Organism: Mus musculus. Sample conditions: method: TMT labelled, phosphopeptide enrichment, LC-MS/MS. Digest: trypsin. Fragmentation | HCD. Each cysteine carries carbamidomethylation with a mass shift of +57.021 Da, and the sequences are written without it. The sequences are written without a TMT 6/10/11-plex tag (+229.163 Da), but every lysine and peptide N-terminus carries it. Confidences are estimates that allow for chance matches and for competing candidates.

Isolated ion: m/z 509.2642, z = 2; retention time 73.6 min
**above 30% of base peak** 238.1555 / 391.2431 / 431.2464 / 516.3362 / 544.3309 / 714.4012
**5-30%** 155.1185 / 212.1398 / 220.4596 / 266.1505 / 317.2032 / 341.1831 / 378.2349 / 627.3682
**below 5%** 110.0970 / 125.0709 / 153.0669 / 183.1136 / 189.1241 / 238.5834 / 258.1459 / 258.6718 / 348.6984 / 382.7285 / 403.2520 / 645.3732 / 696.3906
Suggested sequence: SNGEEPR, 80%
Marked peaks: 317.2032 -> b1+; 403.2520 -> a2+; 431.2464 -> b2+